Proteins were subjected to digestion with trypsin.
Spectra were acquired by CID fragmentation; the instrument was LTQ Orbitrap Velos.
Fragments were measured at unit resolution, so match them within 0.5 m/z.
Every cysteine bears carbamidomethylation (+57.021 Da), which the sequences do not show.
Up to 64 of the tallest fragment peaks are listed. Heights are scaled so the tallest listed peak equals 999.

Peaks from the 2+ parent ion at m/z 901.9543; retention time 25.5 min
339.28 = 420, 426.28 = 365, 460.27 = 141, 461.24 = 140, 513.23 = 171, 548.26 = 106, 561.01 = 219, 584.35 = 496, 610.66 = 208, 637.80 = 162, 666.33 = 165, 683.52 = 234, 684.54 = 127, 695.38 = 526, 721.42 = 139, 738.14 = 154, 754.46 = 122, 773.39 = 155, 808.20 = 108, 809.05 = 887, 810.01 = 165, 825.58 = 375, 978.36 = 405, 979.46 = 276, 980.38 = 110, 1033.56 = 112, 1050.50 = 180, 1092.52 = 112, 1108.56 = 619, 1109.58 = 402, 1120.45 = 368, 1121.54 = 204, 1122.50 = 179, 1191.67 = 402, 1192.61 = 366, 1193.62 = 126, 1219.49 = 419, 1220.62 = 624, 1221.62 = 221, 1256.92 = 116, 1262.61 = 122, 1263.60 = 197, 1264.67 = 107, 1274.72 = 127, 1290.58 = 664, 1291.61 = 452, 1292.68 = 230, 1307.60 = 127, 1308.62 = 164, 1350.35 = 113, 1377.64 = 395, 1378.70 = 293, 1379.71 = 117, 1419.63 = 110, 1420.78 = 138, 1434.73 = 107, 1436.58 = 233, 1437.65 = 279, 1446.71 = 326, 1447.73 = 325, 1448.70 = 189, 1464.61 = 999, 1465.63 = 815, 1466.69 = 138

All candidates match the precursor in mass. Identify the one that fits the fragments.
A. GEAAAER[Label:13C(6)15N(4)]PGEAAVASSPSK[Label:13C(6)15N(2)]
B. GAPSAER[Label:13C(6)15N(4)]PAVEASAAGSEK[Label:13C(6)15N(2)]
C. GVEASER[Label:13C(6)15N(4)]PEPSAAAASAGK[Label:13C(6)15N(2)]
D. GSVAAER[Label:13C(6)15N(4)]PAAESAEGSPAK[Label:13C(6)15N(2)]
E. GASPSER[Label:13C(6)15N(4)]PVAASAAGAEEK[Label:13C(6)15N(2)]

A.

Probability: 99%
Fragment ions: 1464.61 [b16], 809.05 [y17^2], 1465.63 [b16 13C], 1290.58 [b14], 1108.56 [y12], 695.38 [b7], 584.35 [y6], 1291.61 [b14 13C], 339.28 [y3], 1219.49 [b13], 978.36 [b10], 1109.58 [y12 13C], 1377.64 [b15], 825.58 [y9], 1120.45 [b12], 426.28 [y4], 1446.71 [b16-18], 1447.73 [b16-18 13C], 1378.70 [b15 13C], 979.46 [b10 13C], 683.52 [y7], 561.01 [b12^2], 1121.54 [b12 13C], 513.23 [y5], 666.33 [y7-17], 637.80 [y13^2], 773.39 [y16^2], 738.14 [y15^2], 684.54 [y7 13C], 1274.72 [y13], 754.46 [y8], 1092.52 [a12]